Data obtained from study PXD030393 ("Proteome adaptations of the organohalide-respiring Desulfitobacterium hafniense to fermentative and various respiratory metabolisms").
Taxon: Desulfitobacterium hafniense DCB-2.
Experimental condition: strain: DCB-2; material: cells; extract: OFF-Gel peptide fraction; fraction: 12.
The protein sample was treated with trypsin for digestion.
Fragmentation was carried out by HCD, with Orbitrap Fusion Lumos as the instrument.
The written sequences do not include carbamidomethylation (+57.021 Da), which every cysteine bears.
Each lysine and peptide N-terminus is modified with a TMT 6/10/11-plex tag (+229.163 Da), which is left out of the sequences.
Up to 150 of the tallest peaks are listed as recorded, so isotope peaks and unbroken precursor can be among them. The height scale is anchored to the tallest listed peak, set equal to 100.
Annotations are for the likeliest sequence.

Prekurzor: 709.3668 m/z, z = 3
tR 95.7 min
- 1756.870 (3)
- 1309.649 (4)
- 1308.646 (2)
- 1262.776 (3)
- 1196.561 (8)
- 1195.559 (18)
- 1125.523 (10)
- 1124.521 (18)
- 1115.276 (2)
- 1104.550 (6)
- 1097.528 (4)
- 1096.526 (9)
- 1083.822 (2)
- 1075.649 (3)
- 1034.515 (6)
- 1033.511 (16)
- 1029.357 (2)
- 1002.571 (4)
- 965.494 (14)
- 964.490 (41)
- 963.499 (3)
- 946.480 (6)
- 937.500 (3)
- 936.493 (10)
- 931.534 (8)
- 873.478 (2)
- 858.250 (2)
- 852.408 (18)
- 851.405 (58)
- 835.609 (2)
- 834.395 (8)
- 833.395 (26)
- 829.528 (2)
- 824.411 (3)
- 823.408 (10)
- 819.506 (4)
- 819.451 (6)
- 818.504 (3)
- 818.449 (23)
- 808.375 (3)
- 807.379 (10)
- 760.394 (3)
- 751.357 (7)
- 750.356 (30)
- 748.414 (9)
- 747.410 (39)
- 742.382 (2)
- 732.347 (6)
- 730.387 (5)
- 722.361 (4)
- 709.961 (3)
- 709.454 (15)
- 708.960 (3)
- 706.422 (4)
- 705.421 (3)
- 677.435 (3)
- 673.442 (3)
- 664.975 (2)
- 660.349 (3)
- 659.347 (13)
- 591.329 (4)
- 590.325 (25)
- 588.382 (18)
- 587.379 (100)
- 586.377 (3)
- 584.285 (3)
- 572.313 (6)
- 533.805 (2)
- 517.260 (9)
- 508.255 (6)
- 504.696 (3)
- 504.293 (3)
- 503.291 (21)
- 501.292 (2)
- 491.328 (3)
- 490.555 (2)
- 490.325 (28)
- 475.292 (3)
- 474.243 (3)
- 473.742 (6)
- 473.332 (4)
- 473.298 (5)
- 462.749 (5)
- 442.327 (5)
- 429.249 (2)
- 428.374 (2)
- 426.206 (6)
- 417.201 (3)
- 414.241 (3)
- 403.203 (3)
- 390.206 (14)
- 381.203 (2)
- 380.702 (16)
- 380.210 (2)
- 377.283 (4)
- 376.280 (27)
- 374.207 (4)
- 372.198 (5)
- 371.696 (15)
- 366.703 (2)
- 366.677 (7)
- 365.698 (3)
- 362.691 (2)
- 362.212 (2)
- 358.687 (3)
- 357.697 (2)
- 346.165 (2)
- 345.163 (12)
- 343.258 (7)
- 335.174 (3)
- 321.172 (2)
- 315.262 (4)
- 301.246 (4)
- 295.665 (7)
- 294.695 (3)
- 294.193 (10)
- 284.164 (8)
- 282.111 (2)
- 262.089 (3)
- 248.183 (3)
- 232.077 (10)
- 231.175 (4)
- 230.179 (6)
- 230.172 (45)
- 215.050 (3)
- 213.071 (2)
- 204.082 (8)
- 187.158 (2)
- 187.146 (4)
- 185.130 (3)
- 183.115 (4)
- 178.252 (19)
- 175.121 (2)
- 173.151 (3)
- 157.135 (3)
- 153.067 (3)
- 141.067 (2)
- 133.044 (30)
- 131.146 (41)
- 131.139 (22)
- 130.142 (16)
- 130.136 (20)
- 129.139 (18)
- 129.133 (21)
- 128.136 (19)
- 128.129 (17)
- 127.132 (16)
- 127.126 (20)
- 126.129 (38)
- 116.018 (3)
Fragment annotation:
  376.28 y1
  490.33 y2
  587.38 y3
  294.19 y3++
  747.41 y4
  374.21 y4++
  818.45 y5
  931.53 y6
  1002.57 y7
  390.21 b1
  503.29 b2
  590.33 b3
  750.36 b4
  851.41 b5
  964.49 b6
  1124.52 b7
  1195.56 b8
  1308.65 b9
  473.30 y2-NH3
  730.39 y4-NH3
  365.70 y4-NH3++
  572.31 b3-H2O
  732.35 b4-H2O
  833.40 b5-H2O
  946.48 b6-H2O
  362.21 a1
  475.29 a2
  722.36 a4
  823.41 a5
  936.49 a6
  1096.53 a7
  157.14 int(AL-CO)
  185.13 int(AL)
  204.08 int(CA-CO)
  232.08 int(CA)
  262.09 int(CT)
  345.16 int(LCA)
  133.04 imm. C(cam)
  230.17 whole tag
  126.13 tag reporter
  127.13 tag reporter
  127.13 tag reporter
  128.13 tag reporter
  128.14 tag reporter
  129.13 tag reporter
  129.14 tag reporter
  130.14 tag reporter
  130.14 tag reporter
  131.14 tag reporter
  131.15 tag reporter
  231.18 whole tag isotope
  294.70 y3++ isotope
  346.17 int(LCA) isotope
  377.28 y1 isotope
  491.33 y2 isotope
  504.29 b2 isotope
  588.38 y3 isotope
  591.33 b3 isotope
  748.41 y4 isotope
  751.36 b4 isotope
  819.45 y5 isotope
  824.41 a5 isotope
  834.40 b5-H2O isotope
  852.41 b5 isotope
  937.50 a6 isotope
  965.49 b6 isotope
  1097.53 a7 isotope
  1125.52 b7 isotope
  1196.56 b8 isotope
  1309.65 b9 isotope
Rank 1: CISCTLCALACPNK - firm, 99%
Modified residues: only the fixed ones
Mass error: +10.7 ppm
Share of listed intensity explained: 75%
Bond coverage: 13 of 13
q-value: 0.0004
Source protein: 4Fe-4S ferredoxin iron-sulfur binding domain protein (Dhaf_3746, B8FRK2)
Location: 48-61
Residues whose order the peaks leave open: none